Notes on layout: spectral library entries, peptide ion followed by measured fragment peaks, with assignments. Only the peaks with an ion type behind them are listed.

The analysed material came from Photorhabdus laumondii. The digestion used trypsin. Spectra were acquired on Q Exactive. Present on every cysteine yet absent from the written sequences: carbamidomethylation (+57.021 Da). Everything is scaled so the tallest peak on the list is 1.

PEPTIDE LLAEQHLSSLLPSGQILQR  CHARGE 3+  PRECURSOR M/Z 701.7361
157.097=0.04 [int(PS-28)] | 175.119=0.05 [y1] | 185.092=0.05 [int(PS)] | 199.181=0.12 [a2] | 227.176=0.08 [b2]
303.178=0.03 [y2] | 370.172=0.04 [int(PSGQ)] | 416.262=0.05 [y3] | 440.755=0.01 [y8-18^2] | 441.248=0.02 [y8-17^2]
449.759=0.40 [y8^2] | 481.259=0.06 [b9-18^2] | 483.257=0.02 [int(PSGQI)] | 490.264=0.03 [b9^2] | 506.301=0.03 [y9^2]
529.347=0.05 [y4] | 537.802=0.01 [b10-18^2] | 538.303=0.02 [b10-18^2 M+1] | 657.406=0.03 [y5] | 664.384=0.02 [a6]
692.374=0.06 [b6] | 714.426=0.15 [y6] | 779.422=0.01 [b15-17^2] | 783.450=0.01 [y7-18] | 801.458=0.24 [y7]
805.458=0.08 [b7] | 875.466=0.01 [b8-17] | 880.500=0.04 [y8-18] | 881.493=0.04 [y8-17] | 892.490=0.06 [b8]
898.511=1.00 [y8] | 939.017=0.02 [y17^2] | 951.530=0.01 [a9] | 961.511=0.15 [b9-18] | 979.521=0.17 [b9]
1011.595=0.04 [y9] | 1064.612=0.03 [a10] | 1074.595=0.19 [b10-18] | 1092.605=0.17 [b10] | 1177.696=0.02 [a11]
1205.690=0.12 [b11] | 1298.748=0.02 [y12]
Reliability: very strong, 99%

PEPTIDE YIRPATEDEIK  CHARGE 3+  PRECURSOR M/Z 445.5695
102.055=0.15 [imm. E] | 112.087=0.02 [imm. R-17] | 129.103=0.20 [y1-18] | 130.087=0.15 [y1-17] | 136.076=1.00 [imm. Y]
147.113=0.30 [y1] | 169.097=0.02 [int(PA)] | 217.133=0.03 [b3^2] | 245.077=0.04 [int(ED)] | 249.160=0.25 [a2]
260.197=0.18 [y2] | 270.193=0.04 [int(IR)] | 371.234=0.06 [y3-18] | 374.118=0.03 [int(EDE)] | 389.242=0.04 [y3]
433.257=0.06 [b3] | 504.266=0.11 [y4] | 520.773=0.04 [y9-18^2] | 521.266=0.03 [y9-17^2] | 529.778=0.27 [y9^2]
573.351=0.03 [a5] | 577.316=0.07 [y10-18^2] | 586.320=0.38 [y10^2] | 601.345=0.11 [b5] | 615.301=0.04 [y5-18]
633.308=0.09 [y5] | 684.386=0.03 [b6-18] | 702.394=0.04 [b6] | 734.356=0.05 [y6] | 805.393=0.02 [y7]
884.436=0.03 [y8-18] | 902.451=0.05 [y8] | 946.466=0.03 [b8]
Reliability: very strong, 99%

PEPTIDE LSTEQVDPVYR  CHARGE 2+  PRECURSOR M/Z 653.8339
101.072=0.12 [imm. Q] | 102.056=0.03 [imm. E] | 136.076=0.03 [imm. Y] | 171.077=0.04 [int(ST-18)] | 173.129=0.15 [a2]
175.119=0.11 [y1] | 183.113=0.05 [b2-18] | 189.088=0.04 [int(ST)] | 201.124=0.14 [b2] | 203.103=0.10 [int(TE-28)]
213.087=0.06 [int(DP)] | 228.134=0.03 [int(QV)] | 231.098=0.15 [int(TE)] | 240.098=0.07 [int(EQ-18)] | 258.109=0.05 [int(EQ)]
284.161=0.18 [b3-18] | 300.119=0.05 [int(STE-18)] | 318.130=0.03 [int(STE)] | 338.183=0.08 [y2] | 341.146=0.07 [int(TEQ-18)]
359.157=0.11 [int(TEQ)] | 413.205=0.06 [b4-18] | 429.727=0.09 [y7-18^2] | 431.214=0.04 [b4] | 438.732=0.04 [y7^2]
446.187=0.04 [int(STEQ)] | 494.742=0.03 [y8-17^2] | 517.273=0.03 [y4-17] | 534.304=1.00 [y4] | 544.772=0.11 [y9-18^2]
559.271=0.04 [b5] | 649.332=0.44 [y5] | 748.400=0.42 [y6] | 858.449=0.03 [y7-18] | 859.437=0.09 [y7-17]
876.458=0.45 [y7] | 987.497=0.03 [y8-18] | 988.492=0.03 [y8-18 M+1] | 1005.501=0.22 [y8] | 1106.550=0.16 [y9]
1193.581=0.10 [y10]
Reliability: very strong, 99%